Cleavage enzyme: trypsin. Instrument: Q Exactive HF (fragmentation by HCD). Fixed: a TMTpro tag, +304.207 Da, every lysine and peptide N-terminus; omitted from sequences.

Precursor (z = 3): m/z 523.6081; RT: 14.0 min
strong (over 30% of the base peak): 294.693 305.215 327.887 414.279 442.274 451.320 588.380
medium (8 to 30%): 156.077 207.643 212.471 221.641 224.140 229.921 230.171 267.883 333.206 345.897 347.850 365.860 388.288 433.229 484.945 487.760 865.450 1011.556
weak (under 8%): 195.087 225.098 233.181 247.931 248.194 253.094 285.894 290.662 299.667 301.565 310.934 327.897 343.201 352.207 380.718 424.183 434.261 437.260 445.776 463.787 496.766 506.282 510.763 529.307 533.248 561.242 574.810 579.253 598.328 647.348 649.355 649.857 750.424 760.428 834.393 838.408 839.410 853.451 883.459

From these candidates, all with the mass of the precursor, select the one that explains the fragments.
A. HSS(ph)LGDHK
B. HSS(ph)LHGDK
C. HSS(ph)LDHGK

A, peptide HSS(ph)LGDHK. Matched b and y ions: 10 for A, 7 for B and 7 for C.

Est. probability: 0.95
Assigned peaks:
451.320 y1
442.274 b1
305.215 intact tag
294.693 y2 2+
414.279 a1
588.380 y2
221.641 b1 2+
760.428 y4
380.718 y4 2+
883.459 b6-H3PO4
299.667 b3-H3PO4 2+
598.328 b3-H3PO4
510.763 b7-H3PO4 2+
529.307 b2
343.201 y3-H2O 2+
352.207 y3 2+
437.260 y5 2+